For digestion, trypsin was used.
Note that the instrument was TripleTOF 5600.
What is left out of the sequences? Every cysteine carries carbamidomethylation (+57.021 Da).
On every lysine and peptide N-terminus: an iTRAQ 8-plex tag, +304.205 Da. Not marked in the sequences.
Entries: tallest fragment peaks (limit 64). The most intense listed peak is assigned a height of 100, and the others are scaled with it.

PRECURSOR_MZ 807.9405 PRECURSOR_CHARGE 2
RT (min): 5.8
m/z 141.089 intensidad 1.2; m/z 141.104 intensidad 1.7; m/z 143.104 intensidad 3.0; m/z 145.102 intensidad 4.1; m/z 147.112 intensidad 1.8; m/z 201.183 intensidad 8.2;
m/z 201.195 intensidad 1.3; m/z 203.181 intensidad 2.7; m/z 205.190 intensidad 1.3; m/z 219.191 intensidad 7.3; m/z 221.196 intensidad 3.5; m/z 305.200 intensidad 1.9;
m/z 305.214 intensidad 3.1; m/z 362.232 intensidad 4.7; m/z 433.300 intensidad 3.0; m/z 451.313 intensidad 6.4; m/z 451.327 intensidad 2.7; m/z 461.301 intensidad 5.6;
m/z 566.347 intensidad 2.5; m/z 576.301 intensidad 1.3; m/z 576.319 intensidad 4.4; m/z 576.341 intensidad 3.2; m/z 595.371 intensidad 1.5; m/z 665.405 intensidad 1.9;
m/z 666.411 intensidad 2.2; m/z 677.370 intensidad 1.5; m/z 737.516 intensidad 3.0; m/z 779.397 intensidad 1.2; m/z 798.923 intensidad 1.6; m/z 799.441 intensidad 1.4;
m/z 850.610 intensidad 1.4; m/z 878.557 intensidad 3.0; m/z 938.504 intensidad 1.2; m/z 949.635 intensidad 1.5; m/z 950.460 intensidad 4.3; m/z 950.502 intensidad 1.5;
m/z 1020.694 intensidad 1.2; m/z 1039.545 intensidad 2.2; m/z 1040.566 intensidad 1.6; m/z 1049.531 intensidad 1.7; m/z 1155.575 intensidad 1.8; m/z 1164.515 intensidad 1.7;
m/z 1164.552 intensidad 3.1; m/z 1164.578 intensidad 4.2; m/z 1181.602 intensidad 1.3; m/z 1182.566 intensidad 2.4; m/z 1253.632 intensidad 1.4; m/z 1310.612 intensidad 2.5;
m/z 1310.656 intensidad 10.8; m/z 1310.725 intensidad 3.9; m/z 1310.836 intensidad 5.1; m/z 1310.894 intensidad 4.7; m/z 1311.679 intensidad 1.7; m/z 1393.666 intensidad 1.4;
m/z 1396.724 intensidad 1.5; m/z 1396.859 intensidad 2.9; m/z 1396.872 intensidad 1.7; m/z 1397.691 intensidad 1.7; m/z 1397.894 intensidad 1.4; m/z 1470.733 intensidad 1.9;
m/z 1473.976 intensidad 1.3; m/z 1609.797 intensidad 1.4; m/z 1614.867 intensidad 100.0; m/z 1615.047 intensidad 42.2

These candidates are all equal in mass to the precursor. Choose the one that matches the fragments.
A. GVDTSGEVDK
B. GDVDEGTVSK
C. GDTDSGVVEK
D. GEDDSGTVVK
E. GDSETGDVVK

A

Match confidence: almost certain, 99%
Matched peaks:
  451.313 y1
  566.347 y2
  665.405 y3
  938.504 y6
  1039.545 y7
  1253.632 y9
  362.232 b1
  461.301 b2
  576.319 b3
  677.370 b4
  950.460 b7
  1049.531 b8
  1164.578 b9
  433.300 a2
  798.923 parent-H2O++
  1614.867 parent